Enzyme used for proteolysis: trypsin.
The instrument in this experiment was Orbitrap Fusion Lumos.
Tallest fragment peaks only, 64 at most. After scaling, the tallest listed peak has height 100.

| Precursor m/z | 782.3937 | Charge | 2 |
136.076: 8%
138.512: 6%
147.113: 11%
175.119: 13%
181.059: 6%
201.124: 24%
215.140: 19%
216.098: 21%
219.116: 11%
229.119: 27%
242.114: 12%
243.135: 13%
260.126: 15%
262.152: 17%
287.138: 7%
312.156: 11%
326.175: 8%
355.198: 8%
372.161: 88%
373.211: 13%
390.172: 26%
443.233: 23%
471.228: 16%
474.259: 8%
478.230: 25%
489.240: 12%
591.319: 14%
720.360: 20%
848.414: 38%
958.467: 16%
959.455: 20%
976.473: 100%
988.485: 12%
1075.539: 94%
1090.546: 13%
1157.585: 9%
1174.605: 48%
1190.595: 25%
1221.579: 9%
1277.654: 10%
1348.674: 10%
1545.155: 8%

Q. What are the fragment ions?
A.
976.47 → y(8)
1075.54 → y(9)
372.16 → b(3)-H2O
1174.61 → y(10)
848.41 → y(7)
390.17 → b(3)
478.23 → y(4)
201.12 → int LS
959.46 → y(8)-NH3
720.36 → y(6)
215.14 → a(2)
262.15 → y(2)
958.47 → y(8)-H2O
471.23 → b(4)-H2O
591.32 → y(5)
175.12 → y(1)
243.14 → b(2)
489.24 → b(4)
1157.59 → y(10)-NH3
326.18 → b(3)-CH4SO

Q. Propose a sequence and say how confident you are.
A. ELM(+15.99)VVQQELSESR (0.99)

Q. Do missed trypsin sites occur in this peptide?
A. None.